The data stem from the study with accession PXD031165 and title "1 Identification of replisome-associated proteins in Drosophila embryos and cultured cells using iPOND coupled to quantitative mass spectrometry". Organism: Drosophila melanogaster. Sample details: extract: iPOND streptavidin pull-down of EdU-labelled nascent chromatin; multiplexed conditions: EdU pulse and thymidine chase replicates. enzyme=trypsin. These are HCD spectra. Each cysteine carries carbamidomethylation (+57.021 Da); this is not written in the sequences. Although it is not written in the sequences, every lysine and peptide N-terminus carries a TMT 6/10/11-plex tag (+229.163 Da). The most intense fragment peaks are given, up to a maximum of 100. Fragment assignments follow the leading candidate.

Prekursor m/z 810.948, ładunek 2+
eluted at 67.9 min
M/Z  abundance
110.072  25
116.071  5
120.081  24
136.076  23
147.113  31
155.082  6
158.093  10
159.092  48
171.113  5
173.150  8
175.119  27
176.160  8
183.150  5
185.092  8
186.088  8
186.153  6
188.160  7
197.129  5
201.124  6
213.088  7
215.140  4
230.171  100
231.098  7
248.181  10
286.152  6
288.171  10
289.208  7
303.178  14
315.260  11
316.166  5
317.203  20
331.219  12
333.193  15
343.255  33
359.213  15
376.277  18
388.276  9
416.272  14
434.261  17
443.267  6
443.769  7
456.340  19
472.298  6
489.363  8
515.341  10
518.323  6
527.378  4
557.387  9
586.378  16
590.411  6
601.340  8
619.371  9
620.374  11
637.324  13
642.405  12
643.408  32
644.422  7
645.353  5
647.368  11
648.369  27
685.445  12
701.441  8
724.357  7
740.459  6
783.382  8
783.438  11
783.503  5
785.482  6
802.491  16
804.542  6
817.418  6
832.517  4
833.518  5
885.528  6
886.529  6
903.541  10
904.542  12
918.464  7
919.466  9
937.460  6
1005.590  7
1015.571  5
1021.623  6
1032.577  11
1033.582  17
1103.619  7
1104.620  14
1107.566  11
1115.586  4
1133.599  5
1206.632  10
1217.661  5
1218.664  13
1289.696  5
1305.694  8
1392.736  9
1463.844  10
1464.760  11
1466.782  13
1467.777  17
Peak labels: 175.119: y1, 303.178: y2, 317.203: b1, 416.272: b2, 515.341: b3, 586.378: b4, 685.445: b5, 832.517: b6, 158.093: y1-NH3, 286.152: y2-NH3, 289.208: a1, 388.276: a2, 120.081: immonium F, 230.171: cleaved tag, 833.518: b6 13C
Proposed peptide: SVVAVFAQGTEQR
Probability: 99%
Mods: only the fixed ones; Elemental formula: C68[13C]4H118N19[15N]O22; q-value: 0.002; Residues the ladder does not order: A7-E11